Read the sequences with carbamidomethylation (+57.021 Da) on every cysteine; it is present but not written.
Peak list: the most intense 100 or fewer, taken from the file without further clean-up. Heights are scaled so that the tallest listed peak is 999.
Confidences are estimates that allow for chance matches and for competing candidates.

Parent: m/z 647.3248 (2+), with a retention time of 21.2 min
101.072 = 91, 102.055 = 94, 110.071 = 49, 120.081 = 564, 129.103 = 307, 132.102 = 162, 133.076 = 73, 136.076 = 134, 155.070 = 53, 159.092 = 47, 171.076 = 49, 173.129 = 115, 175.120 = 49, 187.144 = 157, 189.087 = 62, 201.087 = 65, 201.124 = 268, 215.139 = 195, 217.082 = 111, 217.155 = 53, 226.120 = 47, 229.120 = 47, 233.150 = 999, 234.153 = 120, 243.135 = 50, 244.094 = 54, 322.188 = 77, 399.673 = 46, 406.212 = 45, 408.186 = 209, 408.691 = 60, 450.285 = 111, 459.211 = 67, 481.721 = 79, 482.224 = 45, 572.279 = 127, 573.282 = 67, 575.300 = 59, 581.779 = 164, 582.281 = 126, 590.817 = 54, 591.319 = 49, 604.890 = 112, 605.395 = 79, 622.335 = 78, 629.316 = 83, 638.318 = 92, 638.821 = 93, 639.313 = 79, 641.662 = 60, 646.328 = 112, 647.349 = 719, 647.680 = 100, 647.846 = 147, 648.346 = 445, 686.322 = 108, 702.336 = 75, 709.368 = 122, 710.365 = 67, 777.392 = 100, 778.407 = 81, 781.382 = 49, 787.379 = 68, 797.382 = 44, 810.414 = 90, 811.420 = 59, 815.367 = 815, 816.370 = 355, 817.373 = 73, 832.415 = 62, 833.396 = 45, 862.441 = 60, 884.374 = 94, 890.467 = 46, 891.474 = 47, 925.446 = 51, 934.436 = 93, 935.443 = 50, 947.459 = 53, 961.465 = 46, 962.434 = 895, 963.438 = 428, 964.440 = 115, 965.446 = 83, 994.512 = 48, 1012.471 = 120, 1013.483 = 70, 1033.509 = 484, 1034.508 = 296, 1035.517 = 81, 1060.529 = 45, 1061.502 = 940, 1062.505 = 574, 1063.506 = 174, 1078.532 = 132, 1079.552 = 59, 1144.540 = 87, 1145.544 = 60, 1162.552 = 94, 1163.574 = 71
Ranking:
1) RTNAENEFVTI, very high
Mods: none
Formula: C55H88N16O20
Error: -0.8 ppm
Share of listed intensity explained: 63%
Bond coverage: 6 of 10
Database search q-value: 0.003
Taxon: Homo sapiens
Neutral mass: 1292.635 Da
Peptide ends: one end was not made by the enzyme
Marked peaks: 132.10 y1+, 233.15 y2+, 572.28 b5+, 686.32 b6+, 815.37 b7+, 408.19 b7++, 962.43 b8+, 481.72 b8++, 1061.50 b9+, 1162.55 b10+, 581.78 b10++, 215.14 y2-H2O+, 399.67 b7-NH3++, 1144.54 b10-H2O+, 934.44 a8+, 1033.51 a9+, 638.32 parent-H2O++, 173.13 internal-VT-CO, 201.09 internal-AE, 201.12 internal-VT, 244.09 internal-EN, 102.06 immonium E, 120.08 immonium F, 234.15 y2+ iso1, 408.69 b7++ iso1, 482.22 b8++ iso1, 573.28 b5+ iso1, 582.28 b10++ iso1, 638.82 parent-H2O++ iso1, 816.37 b7+ iso1, 817.37 b7+ iso2, 935.44 a8+ iso1, 963.44 b8+ iso1, 964.44 b8+ iso2, 965.45 b8+ iso3, 1034.51 a9+ iso1, 1035.52 a9+ iso2, 1062.51 b9+ iso1, 1063.51 b9+ iso2, 1145.54 b10-H2O+ iso1

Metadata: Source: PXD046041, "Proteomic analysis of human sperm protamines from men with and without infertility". Sample source (organism): Homo sapiens. Sample details: material: sperm; extract: acid-extracted protamines, gel bands of protamine 1 and 2. The digest was prepared with trypsin. The instrument was Orbitrap Fusion Lumos.